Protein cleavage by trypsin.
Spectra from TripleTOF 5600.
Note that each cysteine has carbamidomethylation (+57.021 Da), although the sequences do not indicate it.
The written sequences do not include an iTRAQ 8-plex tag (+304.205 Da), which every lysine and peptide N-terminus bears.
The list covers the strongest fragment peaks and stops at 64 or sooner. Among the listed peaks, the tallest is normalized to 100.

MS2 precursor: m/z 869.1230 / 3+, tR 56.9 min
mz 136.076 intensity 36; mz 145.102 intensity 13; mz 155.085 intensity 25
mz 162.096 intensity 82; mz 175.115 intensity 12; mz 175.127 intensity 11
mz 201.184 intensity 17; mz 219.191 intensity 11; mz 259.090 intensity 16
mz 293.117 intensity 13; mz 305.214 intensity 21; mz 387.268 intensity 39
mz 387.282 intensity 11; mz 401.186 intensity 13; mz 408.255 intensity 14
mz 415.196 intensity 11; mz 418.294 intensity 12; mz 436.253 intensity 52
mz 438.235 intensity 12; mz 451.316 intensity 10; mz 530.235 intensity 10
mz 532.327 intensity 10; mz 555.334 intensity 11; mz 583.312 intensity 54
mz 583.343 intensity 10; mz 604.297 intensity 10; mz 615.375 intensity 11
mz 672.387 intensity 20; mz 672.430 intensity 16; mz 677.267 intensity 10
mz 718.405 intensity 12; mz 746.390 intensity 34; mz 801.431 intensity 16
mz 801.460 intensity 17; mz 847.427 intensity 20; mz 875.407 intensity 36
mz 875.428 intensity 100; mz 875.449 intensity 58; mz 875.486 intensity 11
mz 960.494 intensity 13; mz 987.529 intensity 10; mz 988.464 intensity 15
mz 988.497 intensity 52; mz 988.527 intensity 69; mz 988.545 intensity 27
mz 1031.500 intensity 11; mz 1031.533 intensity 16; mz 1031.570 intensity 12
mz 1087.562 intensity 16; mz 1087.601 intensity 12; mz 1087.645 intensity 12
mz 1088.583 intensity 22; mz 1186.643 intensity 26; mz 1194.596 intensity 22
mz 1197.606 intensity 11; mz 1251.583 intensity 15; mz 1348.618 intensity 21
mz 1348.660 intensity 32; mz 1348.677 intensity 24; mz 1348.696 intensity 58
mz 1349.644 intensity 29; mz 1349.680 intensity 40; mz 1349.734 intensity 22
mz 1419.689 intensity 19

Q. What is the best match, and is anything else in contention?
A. MFYEIVVAPGYTEEGLDVLR
Match probability: 99%

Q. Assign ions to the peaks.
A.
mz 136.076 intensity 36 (imm(Y)); mz 145.102 intensity 13 (unknown); mz 155.085 intensity 25 (unknown)
mz 162.096 intensity 82 (unknown); mz 175.115 intensity 12 (unknown); mz 175.127 intensity 11 (unknown)
mz 201.184 intensity 17 (unknown); mz 219.191 intensity 11 (unknown); mz 259.090 intensity 16 (unknown)
mz 293.117 intensity 13 (unknown); mz 305.214 intensity 21 (whole tag); mz 387.268 intensity 39 (y3)
mz 387.282 intensity 11 (unknown); mz 401.186 intensity 13 (unknown); mz 408.255 intensity 14 (a1)
mz 415.196 intensity 11 (unknown); mz 418.294 intensity 12 (unknown); mz 436.253 intensity 52 (b1)
mz 438.235 intensity 12 (unknown); mz 451.316 intensity 10 (unknown); mz 530.235 intensity 10 (unknown)
mz 532.327 intensity 10 (unknown); mz 555.334 intensity 11 (a2); mz 583.312 intensity 54 (b2)
mz 583.343 intensity 10 (unknown); mz 604.297 intensity 10 (unknown); mz 615.375 intensity 11 (y5)
mz 672.387 intensity 20 (unknown); mz 672.430 intensity 16 (unknown); mz 677.267 intensity 10 (unknown)
mz 718.405 intensity 12 (unknown); mz 746.390 intensity 34 (b3); mz 801.431 intensity 16 (unknown)
mz 801.460 intensity 17 (y7); mz 847.427 intensity 20 (a4); mz 875.407 intensity 36 (unknown)
mz 875.428 intensity 100 (b4); mz 875.449 intensity 58 (unknown); mz 875.486 intensity 11 (unknown)
mz 960.494 intensity 13 (unknown); mz 987.529 intensity 10 (unknown); mz 988.464 intensity 15 (unknown)
mz 988.497 intensity 52 (b5); mz 988.527 intensity 69 (unknown); mz 988.545 intensity 27 (unknown)
mz 1031.500 intensity 11 (unknown); mz 1031.533 intensity 16 (y9); mz 1031.570 intensity 12 (unknown)
mz 1087.562 intensity 16 (b6); mz 1087.601 intensity 12 (unknown); mz 1087.645 intensity 12 (unknown)
mz 1088.583 intensity 22 (unknown); mz 1186.643 intensity 26 (b7); mz 1194.596 intensity 22 (y10)
mz 1197.606 intensity 11 (unknown); mz 1251.583 intensity 15 (unknown); mz 1348.618 intensity 21 (unknown)
mz 1348.660 intensity 32 (unknown); mz 1348.677 intensity 24 (y12); mz 1348.696 intensity 58 (unknown)
mz 1349.644 intensity 29 (unknown); mz 1349.680 intensity 40 (unknown); mz 1349.734 intensity 22 (unknown)
mz 1419.689 intensity 19 (y13)

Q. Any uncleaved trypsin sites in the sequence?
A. None present.

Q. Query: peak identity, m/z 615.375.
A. m/z 615.375 is y5: the last 5 residues (LDVLR), charge 1+.